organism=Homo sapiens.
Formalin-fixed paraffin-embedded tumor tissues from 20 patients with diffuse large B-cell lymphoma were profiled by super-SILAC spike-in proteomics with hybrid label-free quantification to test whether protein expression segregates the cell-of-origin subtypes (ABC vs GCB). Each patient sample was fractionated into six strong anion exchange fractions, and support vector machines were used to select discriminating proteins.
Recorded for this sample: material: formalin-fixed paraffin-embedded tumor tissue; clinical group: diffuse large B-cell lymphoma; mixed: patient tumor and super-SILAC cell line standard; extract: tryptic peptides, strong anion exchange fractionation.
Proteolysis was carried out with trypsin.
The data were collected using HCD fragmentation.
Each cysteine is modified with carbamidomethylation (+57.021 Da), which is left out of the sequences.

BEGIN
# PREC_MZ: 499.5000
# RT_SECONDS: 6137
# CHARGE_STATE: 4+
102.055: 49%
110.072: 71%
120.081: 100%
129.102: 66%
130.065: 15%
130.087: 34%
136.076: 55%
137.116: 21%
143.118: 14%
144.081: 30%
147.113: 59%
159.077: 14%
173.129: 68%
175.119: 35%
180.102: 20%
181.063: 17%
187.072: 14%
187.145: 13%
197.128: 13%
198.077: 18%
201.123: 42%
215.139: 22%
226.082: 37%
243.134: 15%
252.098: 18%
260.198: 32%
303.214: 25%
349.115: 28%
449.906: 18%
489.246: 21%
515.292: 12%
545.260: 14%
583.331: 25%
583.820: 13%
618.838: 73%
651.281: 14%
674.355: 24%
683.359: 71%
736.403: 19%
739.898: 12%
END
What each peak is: 102.06 = a1, 110.07 = immonium H, 129.10 = y1-H2O, 130.09 = y1-NH3, 147.11 = y1, 226.08 = b2-H2O, 260.20 = y2, 618.84 = y11²⁺, 674.36 = y12-H2O²⁺, 683.36 = y12²⁺, 739.90 = y13²⁺
Top candidate: ENADSLQ[Deamidated]ASLRPHADELK, probability 90%
PTMs: deamidation on Q7; Precursor error: +0.2 ppm; Share of listed intensity explained: 42%; Cleavages seen: 5 of 17; Taxon: Homo sapiens